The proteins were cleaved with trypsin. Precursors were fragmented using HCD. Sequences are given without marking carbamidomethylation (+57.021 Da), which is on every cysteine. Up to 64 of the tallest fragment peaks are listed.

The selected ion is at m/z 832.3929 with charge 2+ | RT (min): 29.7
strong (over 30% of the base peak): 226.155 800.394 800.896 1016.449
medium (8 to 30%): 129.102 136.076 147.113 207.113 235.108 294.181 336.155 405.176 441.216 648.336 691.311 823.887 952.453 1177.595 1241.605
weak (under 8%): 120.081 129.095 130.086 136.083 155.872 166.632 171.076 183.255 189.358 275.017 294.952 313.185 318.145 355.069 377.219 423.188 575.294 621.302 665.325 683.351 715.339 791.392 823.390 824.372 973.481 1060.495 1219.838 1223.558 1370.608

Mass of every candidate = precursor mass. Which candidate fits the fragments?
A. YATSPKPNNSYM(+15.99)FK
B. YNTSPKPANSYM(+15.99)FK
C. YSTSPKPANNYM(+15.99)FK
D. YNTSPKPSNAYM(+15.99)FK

A

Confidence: 0.99
Peak labels: imm(F) at 120.081, y1-H2O at 129.102, y1-NH3 at 130.086, imm(Y) at 136.076, y1 at 147.113, a2 at 207.113, internal PK at 226.155, b2 at 235.108, y2 at 294.181, internal SPK at 313.185, b3-H2O at 318.145, b3 at 336.155, y3-CH4SO at 377.219, b4-H2O at 405.176, b4 at 423.188, y3 at 441.216, y10++ at 621.302, b6 at 648.336, y5 at 691.311, y12++ at 715.339, precursor-CH4SO++ at 800.394, precursor-CH4SO++ 13C at 800.896, precursor-H2O++ at 823.390, y8-CH4SO at 952.453, b9 at 973.481, y8 at 1016.449, b10 at 1060.495, y10-CH4SO at 1177.595, b11 at 1223.558, y10 at 1241.605, b12 at 1370.608